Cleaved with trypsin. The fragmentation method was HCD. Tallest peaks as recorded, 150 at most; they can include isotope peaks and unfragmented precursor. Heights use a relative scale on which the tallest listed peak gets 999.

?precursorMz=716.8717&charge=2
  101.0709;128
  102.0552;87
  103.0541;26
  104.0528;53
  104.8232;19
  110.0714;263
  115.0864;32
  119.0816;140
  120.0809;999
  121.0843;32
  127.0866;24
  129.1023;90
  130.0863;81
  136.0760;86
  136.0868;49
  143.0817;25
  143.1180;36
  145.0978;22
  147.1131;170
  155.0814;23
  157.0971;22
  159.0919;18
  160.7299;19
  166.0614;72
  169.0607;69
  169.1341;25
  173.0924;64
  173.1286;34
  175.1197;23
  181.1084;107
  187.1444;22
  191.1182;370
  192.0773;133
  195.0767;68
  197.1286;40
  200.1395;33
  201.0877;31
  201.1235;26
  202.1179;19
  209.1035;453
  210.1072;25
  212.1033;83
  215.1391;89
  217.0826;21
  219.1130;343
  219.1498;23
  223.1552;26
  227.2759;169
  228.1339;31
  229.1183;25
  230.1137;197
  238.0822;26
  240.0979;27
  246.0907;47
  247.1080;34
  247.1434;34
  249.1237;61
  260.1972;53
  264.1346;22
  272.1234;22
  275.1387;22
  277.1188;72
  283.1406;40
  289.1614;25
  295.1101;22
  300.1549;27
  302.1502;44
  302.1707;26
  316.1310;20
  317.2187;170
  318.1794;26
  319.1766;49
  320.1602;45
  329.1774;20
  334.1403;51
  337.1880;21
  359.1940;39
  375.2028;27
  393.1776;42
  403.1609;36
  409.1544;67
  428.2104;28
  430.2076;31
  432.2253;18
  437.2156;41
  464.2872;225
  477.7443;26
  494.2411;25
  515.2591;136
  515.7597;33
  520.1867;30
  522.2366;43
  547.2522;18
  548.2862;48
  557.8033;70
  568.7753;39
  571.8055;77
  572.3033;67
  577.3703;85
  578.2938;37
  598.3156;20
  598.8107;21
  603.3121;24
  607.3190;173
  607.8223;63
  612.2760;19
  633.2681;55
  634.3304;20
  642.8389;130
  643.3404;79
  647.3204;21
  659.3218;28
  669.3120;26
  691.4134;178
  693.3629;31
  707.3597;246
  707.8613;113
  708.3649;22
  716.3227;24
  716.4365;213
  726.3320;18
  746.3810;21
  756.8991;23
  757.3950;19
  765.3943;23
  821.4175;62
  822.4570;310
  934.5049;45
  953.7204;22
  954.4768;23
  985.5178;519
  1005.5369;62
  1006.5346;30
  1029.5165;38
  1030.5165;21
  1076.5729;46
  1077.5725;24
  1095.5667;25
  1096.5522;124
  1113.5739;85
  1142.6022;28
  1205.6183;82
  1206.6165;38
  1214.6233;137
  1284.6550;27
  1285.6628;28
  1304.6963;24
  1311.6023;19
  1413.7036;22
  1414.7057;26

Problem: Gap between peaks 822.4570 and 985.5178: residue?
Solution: The peaks are 163.0608 apart, matching tyrosine (Y) with residue mass 163.0633.

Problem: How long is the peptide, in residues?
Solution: Residues: 12.

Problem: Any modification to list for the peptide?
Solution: Nope.

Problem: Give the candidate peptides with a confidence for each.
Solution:
* FATQYMNLFGIK: firm

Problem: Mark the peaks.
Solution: imm. Q = 101.0709, imm. M = 104.0528, imm. F = 120.0809, imm. F isotope = 121.0843, y1-H2O = 129.1023, y1-NH3 = 130.0863, imm. Y = 136.0760, internal-AT-CO = 145.0978, y1 = 147.1131, internal-AT-H2O = 155.0814, internal-AT = 173.0924, a2 = 191.1182, internal-NL-CO = 200.1395, internal-TQ-CO = 202.1179, internal-TQ-H2O = 212.1033, b2 = 219.1130, internal-NL = 228.1339, internal-TQ = 230.1137, internal-MN = 246.0907, y2 = 260.1972, internal-YM = 295.1101, b3-H2O = 302.1502, y3 = 317.2187, internal-LFG = 318.1794, b3 = 320.1602, internal-NLF = 375.2028, internal-TQY = 393.1776, internal-YMN = 409.1544, b4-H2O = 430.2076, internal-NLFG = 432.2253, y4 = 464.2872, internal-YMNL = 522.2366, y5 = 577.3703, y10-H2O^2+ = 598.8107, y11-H2O^2+ = 634.3304, y6 = 691.4134, y7 = 822.4570, y8 = 985.5178, y9-NH3 = 1096.5522, y9 = 1113.5739, y10 = 1214.6233, y11 = 1285.6628

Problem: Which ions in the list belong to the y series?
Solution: y1, y2, y3, y4, y5, y6, y7, y8, y9, y10 and y11.

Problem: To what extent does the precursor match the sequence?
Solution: Compared with the calculated m/z (716.8683), the error amounts to +4.7 ppm.